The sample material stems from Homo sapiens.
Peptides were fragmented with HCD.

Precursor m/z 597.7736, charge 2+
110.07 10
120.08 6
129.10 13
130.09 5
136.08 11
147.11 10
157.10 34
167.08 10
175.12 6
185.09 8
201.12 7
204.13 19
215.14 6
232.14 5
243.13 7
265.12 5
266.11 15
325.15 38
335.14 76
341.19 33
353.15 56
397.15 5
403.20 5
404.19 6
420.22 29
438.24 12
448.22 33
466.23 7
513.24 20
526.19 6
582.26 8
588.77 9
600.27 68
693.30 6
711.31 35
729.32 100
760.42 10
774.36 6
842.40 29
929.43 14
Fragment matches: 147.11 is y1 +K, 204.13 is y2 +G, 341.19 is y3 +H, 513.24 is y5 +GD, 600.27 is y6 +S, 729.32 is y7 +E, 842.40 is y8 +L, 929.43 is y9 +S, 266.11 is b3 +(-17.03)-QGP, 353.15 is b4 +S, 466.23 is b5 +L, 129.10 is y1-H2O, 130.09 is y1-NH3, 582.26 is y6-H2O, 711.31 is y7-H2O, 335.14 is b4-H2O, 448.22 is b5-H2O, 325.15 is a4, 438.24 is a5, 588.77 is parent-H2O²⁺, 157.10 is internal-PS-CO, 167.08 is internal-PS-H2O, 185.09 is internal-PS, 201.12 is internal-SL, 215.14 is internal-LE-CO, 243.13 is internal-LE, 397.15 is internal-SGDH, 110.07 is imm. H
Top candidate: (-17.03)-QGPSLESGDHGK
Confidence: 0.99
Modified residues: cyclisation to pyroglutamate on the N-terminus | Monoisotopic mass: 1193.5313 Da | Bond coverage: 8 of 11 | Species: Homo sapiens | Neutral mass: 1193.533 Da